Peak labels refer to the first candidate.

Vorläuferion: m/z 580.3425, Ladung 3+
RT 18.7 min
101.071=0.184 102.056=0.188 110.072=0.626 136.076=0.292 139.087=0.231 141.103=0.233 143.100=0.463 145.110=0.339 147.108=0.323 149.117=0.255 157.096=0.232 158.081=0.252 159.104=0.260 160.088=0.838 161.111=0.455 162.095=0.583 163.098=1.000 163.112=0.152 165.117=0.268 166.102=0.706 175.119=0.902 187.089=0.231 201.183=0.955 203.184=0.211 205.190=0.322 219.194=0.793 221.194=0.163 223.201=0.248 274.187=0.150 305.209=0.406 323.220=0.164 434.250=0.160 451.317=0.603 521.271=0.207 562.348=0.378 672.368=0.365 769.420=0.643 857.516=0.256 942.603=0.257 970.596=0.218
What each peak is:
  175.119 y1
  672.368 y6
  769.420 y7
  857.516 b5
  970.596 b6
  942.603 a6
  102.056 imm. E
Top hit: [iTRAQ8plex]-ERPAVIPPIASER (confidence 0.90)
Calculated monoisotopic mass: 1738.0044 Da
Precursor error: +0.7 ppm
Share of listed intensity explained: 18%
Cleavages seen: 4 of 12
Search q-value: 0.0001
Species: Acanthochromis polyacanthus
Order not fixed by the main ion series: E1-V5, P8-E12

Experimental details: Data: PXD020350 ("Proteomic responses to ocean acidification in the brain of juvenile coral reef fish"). Sample from Acanthochromis polyacanthus. The sample: material: whole brain; time: juvenile, 5 weeks old; extract: protein, tryptic peptides, SCX fractionated; mixed channels: control and elevated CO2 (short-term, long-term, inter-generational) for sensitive and tolerant parental phenotypes. For digestion, trypsin was used. Analysis was carried out on Q Exactive HF.